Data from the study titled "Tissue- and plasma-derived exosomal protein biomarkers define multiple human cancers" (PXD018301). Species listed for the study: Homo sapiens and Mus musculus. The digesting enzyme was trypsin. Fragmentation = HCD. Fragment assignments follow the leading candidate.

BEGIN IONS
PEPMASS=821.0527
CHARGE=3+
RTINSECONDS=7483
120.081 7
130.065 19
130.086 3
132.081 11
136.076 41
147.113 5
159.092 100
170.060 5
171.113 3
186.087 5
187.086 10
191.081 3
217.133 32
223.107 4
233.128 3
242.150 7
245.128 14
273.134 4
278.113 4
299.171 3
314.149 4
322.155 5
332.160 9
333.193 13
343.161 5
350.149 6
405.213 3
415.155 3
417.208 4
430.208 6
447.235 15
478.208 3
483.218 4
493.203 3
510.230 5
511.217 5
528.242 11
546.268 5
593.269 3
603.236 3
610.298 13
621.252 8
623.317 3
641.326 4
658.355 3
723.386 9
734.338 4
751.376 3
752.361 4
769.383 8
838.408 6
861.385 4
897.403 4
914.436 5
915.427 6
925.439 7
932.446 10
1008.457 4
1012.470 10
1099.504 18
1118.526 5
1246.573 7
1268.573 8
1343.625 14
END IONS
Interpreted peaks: 147.113 is y1; 333.193 is y2; 447.235 is y3; 610.298 is y4; 723.386 is y5; 838.408 is y6; 925.439 is y7; 1012.470 is y8; 1099.504 is y9; 1246.573 is y10; 1343.625 is y11; 171.113 is b2; 343.161 is b4; 528.242 is b6; 641.326 is b7; 769.383 is b8; 932.446 is b9; 1118.526 is b10; 130.086 is y1-NH3; 430.208 is y3-NH3; 593.269 is y4-NH3; 510.230 is b6-H2O; 511.217 is b6-NH3; 623.317 is b7-H2O; 751.376 is b8-H2O; 752.361 is b8-NH3; 914.436 is b9-H2O; 915.427 is b9-NH3; 186.087 is internal GQ; 217.133 is internal PF-CO; 242.150 is internal QL; 245.128 is internal PF; 278.113 is internal YN; 299.171 is internal GQL; 314.149 is internal PFS-H2O; 322.155 is internal YW-CO; 332.160 is internal PFS; 350.149 is internal YW; 405.213 is internal LQY; 478.208 is internal QYW; 621.252 is internal PFSSSD; 120.081 is Imm-F; 136.076 is Imm-Y; 159.092 is Imm-W
First choice: LGGN[+0.9840]GQLQYWPFSSSDLYNWK
Match confidence: 0.95
Could also be: none close
Molecular formula: C115H157N27O34 | Monoisotopic mass: 2460.1386 Da | Error: -1.0 ppm | Intensity explained: 81% | Cleavages seen: 17 of 20 | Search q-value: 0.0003 | Stretches of unproven order: L1-G2, G3-N4, G5-Q6